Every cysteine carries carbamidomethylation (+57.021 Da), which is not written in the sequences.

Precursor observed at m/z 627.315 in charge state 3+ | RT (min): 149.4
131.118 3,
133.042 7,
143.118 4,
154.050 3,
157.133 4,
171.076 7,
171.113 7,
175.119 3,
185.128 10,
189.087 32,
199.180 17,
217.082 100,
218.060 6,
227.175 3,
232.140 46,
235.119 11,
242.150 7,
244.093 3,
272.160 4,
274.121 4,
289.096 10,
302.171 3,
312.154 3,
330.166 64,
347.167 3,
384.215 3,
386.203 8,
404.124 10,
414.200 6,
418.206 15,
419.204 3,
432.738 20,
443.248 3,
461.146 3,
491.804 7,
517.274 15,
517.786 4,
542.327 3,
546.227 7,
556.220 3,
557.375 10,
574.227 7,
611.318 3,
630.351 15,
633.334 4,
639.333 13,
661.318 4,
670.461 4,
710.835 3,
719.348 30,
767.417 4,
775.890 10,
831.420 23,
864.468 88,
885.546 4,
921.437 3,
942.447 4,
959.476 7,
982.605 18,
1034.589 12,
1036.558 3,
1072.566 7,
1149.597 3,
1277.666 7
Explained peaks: C(cam) immonium at 133.042 | GL-CO internal at 143.118 | GL internal at 171.113 | y1 at 175.119 | a2 at 189.087 | LL-CO internal at 199.180 | b2 at 217.082 | CG internal at 218.060 | LL internal at 227.175 | y2 at 232.140 | PH internal at 235.119 | GAD internal at 244.093 | LC internal at 274.121 | CGA internal at 289.096 | a3 at 302.171 | b3-H2O at 312.154 | b3 at 330.166 | y3 at 347.167 | y7^2 at 384.215 | CGAD internal at 404.124 | y4 at 418.206 | y8^2 at 432.738 | b4 at 443.248 | y5 at 517.274 | y10^2 at 517.786 | y6 at 630.351 | PHLVAD internal at 633.334 | y13^2 at 639.333 | y14-NH3^2 at 710.835 | y14^2 at 719.348 | y7 at 767.417 | y15^2 at 775.890 | y8 at 864.468 | y11 at 1149.597 | y13 at 1277.666
Peptide matches:
1) SELLCGADGLPHLVADGR 99%
PTMs: only the fixed ones
Calculated monoisotopic mass: 1878.9258 Da
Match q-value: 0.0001
Neutral mass: 1878.923 Da

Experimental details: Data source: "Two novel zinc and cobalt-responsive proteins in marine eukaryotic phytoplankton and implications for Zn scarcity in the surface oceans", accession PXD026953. Recorded for this sample: organism: Thalassiosira pseudonana; strain: CCMP1335; material: whole cells; treatment: zinc added (no cobalt); time: log phase; medium: EDTA-buffered trace metal seawater medium. The proteins were cleaved with trypsin. Mass spectrometer: Q Exactive.